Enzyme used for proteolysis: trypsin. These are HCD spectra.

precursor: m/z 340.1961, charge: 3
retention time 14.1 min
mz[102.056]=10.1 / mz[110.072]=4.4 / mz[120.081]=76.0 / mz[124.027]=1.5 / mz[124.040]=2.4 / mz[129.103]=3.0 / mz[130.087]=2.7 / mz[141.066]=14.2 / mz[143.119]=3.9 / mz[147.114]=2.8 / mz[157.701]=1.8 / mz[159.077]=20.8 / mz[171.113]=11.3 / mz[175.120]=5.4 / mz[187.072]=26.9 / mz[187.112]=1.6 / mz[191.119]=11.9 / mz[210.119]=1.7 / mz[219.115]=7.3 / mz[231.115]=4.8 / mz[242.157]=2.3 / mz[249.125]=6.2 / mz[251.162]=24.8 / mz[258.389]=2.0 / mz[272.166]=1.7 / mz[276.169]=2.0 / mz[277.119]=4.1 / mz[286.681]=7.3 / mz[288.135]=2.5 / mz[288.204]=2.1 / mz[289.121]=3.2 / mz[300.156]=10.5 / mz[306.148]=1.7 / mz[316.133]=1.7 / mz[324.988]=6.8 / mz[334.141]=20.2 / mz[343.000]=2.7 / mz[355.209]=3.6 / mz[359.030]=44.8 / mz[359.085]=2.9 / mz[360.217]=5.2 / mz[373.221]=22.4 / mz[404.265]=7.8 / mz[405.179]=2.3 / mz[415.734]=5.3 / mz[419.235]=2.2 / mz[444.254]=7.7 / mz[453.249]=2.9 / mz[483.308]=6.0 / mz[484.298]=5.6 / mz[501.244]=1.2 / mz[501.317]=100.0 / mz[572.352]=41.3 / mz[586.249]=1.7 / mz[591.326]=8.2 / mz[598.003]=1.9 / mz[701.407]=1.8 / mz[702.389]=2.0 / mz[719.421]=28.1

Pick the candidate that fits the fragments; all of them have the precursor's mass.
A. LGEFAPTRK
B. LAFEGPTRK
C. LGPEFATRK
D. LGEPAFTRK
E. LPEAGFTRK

Option: A; peptide: LGEFAPTRK. b and y ions matched to peaks: 11 for A, 5 for B, 4 for C, 8 for D and 4 for E.

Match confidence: 99%
Peak labels:
- E immonium, 102.056
- F immonium, 120.081
- y1-18, 129.103
- y1-17, 130.087
- a2, 143.119
- y1, 147.114
- internal-GE-28, 159.077
- b2, 171.113
- internal-GE, 187.072
- internal-FA-28, 191.119
- internal-FA, 219.115
- y4-18(2+), 242.157
- internal-EF-28, 249.125
- y4(2+), 251.162
- a3, 272.166
- internal-EF, 277.119
- y5(2+), 286.681
- b3, 300.156
- internal-GEF-18, 316.133
- internal-GEF, 334.141
- internal-PTR, 355.209
- y6(2+), 360.217
- y3, 404.265
- internal-GEFA, 405.179
- y7-18(2+), 415.734
- y8(2+), 453.249
- y4-18, 483.308
- y4-17, 484.298
- y4, 501.317
- y5, 572.352
- y6-18, 701.407
- y6-17, 702.389
- y6, 719.421